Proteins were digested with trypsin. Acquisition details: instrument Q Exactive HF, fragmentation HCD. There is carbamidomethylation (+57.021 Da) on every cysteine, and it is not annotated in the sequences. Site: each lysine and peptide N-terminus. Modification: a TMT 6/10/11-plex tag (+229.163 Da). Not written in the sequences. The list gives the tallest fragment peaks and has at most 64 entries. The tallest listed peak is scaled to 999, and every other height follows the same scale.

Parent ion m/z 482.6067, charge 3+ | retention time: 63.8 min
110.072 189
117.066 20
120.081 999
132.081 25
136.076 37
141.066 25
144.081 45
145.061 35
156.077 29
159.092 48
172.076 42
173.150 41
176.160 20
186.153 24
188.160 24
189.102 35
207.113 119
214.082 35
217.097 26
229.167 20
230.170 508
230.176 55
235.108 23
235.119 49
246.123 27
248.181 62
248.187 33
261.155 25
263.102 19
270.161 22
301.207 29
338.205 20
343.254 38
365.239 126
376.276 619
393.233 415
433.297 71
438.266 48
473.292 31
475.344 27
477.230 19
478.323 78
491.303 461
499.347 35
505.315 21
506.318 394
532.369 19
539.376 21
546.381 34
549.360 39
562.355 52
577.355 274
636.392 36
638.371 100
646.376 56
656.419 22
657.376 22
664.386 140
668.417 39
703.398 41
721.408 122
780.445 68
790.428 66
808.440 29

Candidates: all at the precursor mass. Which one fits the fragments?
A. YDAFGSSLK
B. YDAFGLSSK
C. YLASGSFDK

The answer is C, YLASGSFDK. The b and y ion matches total 2 for A, 2 for B and 9 for C.

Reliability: high
Identified fragments: 120.081 -> F immonium | 376.276 -> y1 | 230.170 -> tag ion | 491.303 -> y2 | 393.233 -> b1 | 506.318 -> b2 | 577.355 -> b3 | 664.386 -> b4 | 365.239 -> a1 | 721.408 -> b5 | 207.113 -> SF-CO internal | 638.371 -> y3 | 478.323 -> a2 | 780.445 -> a6 | 790.428 -> b6-H2O | 646.376 -> b4-H2O | 703.398 -> b5-H2O | 549.360 -> a3 | 136.076 -> Y immonium | 636.392 -> a4 | 145.061 -> SG internal | 473.292 -> y2-H2O | 808.440 -> b6 | 217.097 -> SF-H2O internal | 235.108 -> SF internal | 117.066 -> SG-CO internal | 263.102 -> FD internal